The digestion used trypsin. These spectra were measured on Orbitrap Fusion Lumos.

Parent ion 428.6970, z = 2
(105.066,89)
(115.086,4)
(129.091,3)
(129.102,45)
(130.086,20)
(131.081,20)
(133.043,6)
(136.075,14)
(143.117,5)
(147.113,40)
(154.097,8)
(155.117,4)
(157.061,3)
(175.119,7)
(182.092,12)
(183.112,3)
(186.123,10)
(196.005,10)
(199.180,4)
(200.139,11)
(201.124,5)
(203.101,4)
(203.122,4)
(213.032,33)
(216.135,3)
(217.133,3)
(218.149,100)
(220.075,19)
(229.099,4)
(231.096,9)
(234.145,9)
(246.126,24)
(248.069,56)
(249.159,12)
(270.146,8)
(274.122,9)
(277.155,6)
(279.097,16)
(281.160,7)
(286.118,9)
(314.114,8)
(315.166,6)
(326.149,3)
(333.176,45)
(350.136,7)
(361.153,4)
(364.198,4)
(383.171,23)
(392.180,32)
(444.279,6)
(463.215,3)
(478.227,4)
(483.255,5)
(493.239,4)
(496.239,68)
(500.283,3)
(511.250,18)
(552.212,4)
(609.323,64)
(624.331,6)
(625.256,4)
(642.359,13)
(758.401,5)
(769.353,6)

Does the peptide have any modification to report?
Yes (carbamidomethylation on C2).

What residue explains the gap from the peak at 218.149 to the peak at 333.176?
A difference of 115.027 is observed; it matches aspartate (D), residue mass 115.027.

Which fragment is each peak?
218.149 is y2; 496.239 is y4; 609.323 is y5; 248.069 is b2; 333.176 is y3; 129.102 is y1-18; 147.113 is y1; 392.180 is IYD internal; 246.126 is C[Carbamidomethyl]I-28 internal; 130.086 is y1-17; 220.075 is a2; 279.097 is YD internal; 136.075 is Y immonium; 249.159 is IY-28 internal; 200.139 is y2-18; 274.122 is C[Carbamidomethyl]I internal; 350.136 is YDA internal; 769.353 is y6; 277.155 is IY internal; 315.166 is y3-18; 133.043 is C(cam) immonium; 201.124 is y2-17; 478.227 is y4-18; 361.153 is b3; 552.212 is C[Carbamidomethyl]IYD internal; 463.215 is IYDA internal

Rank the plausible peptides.
SC[Carbamidomethyl]IYDAK
Certainty: secure, 99%